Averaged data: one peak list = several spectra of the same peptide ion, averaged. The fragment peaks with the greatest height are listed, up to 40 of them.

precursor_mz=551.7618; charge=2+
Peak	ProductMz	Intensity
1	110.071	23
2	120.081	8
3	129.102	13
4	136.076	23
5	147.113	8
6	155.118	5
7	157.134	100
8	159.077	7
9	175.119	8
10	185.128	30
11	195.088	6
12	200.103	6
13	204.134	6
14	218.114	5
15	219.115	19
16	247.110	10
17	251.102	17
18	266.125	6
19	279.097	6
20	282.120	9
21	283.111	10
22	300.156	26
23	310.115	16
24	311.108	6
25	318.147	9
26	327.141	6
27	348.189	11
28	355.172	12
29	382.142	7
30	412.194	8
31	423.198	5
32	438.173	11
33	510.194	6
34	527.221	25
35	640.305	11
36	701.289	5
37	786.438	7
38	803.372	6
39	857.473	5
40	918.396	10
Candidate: AIDYIN(+0.98)GHQA
Confidence: 0.99
Elemental formula: C48H71N13O17
Calculated monoisotopic mass: 1101.5091 Da
Protein match: Acyl carrier protein (acpP, P0A6A8)
Peak labels: 110.071 = imm. H | 136.076 = imm. Y | 157.134 = a2 | 185.128 = b2 | 195.088 = GH internal | 200.103 = y2-18 | 218.114 = y2 | 251.102 = DY-28 internal | 266.125 = HQ internal | 279.097 = DY internal | 300.156 = b3 | 310.115 = N(+0.98)GH internal | 355.172 = y3 | 412.194 = y4 | 423.198 = IN(+0.98)GH internal | 438.173 = N(+0.98)GHQ internal | 510.194 = y5-17 | 527.221 = y5 | 640.305 = y6 | 803.372 = y7 | 918.396 = y8

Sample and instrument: The sample was obtained from Escherichia coli. Precursor fragmentation: HCD.